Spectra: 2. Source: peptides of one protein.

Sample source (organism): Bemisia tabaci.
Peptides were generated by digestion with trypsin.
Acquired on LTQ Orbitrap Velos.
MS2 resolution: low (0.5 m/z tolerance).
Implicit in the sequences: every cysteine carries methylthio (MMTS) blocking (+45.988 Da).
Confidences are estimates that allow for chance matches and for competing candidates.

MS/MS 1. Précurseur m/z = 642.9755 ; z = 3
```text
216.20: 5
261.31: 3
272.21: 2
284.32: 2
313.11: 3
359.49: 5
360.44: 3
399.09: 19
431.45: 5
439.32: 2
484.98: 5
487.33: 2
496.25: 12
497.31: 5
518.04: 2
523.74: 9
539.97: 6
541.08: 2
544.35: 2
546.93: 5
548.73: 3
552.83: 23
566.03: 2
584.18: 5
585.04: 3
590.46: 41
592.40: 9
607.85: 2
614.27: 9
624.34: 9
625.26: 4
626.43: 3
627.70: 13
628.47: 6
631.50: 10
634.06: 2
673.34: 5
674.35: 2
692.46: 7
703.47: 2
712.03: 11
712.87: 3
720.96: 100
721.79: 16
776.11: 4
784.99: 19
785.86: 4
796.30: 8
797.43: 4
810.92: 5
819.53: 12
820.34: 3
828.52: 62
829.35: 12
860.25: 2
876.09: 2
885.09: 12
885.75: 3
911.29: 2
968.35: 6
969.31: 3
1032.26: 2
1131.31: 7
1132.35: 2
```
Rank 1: SAISKGEASQGDGDKGTYR
Probability: 0.99
Lower-ranked matches: none close
Fragment ions:
  439.32 y(3)
  496.25 y(4)
  624.34 y(5)
  796.30 y(7)
  399.09 y(7) 2+
  968.35 y(9)
  548.73 y(10) 2+
  592.40 y(11) 2+
  627.70 y(12) 2+
  692.46 y(13) 2+
  720.96 y(14) 2+
  784.99 y(15) 2+
  523.74 y(15) 3+
  828.52 y(16) 2+
  552.83 y(16) 3+
  885.09 y(17) 2+
  590.46 y(17) 3+
  614.27 y(18) 3+
  272.21 b(3)
  487.33 b(5)
  544.35 b(6)
  673.34 b(7)
  1131.31 b(12)
  712.03 y(14)-H2O 2+
  819.53 y(16)-H2O 2+
  497.31 y(4) isotope
  625.26 y(5) isotope
  674.35 b(7) isotope
  797.43 y(7) isotope
  969.31 y(9) isotope
  1132.35 b(12) isotope

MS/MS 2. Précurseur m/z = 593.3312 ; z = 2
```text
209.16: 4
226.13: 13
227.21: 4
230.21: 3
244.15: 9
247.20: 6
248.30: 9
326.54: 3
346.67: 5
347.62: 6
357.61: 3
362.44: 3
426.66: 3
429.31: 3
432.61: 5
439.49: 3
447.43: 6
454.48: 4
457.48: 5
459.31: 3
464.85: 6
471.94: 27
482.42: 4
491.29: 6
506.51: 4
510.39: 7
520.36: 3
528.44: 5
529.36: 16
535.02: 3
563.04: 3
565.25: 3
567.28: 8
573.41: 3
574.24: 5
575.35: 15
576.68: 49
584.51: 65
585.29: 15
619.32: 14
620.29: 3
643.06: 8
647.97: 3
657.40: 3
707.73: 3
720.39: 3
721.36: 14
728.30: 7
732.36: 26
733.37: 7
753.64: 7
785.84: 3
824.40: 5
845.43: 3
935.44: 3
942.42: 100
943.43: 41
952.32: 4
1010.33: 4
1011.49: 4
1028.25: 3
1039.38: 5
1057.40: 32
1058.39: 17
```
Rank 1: KDPILQEQSK
Probability: 0.90
Lower-ranked matches: none close
Fragment ions:
  491.29 y(4)
  619.32 y(5)
  732.36 y(6)
  845.43 y(7)
  942.42 y(8)
  471.94 y(8) 2+
  1057.40 y(9)
  529.36 y(9) 2+
  244.15 b(2)
  567.28 b(5)
  824.40 b(7)
  226.13 b(2)-H2O
  935.44 b(8)-NH3
  584.51 prec-H2O 2+
  620.29 y(5) isotope
  733.37 y(6) isotope
  943.43 y(8) isotope
  1058.39 y(9) isotope

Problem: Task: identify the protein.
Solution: Plectin/eS10 N-terminal domain-containing protein (BEMITA_LOCUS1296, A0A9N9ZXQ0).

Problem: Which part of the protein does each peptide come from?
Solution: KDPILQEQSK (49-58), SAISKGEASQGDGDKGTYR (129-147).

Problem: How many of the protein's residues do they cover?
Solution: They cover 16% of the protein, 29 of its 177 residues.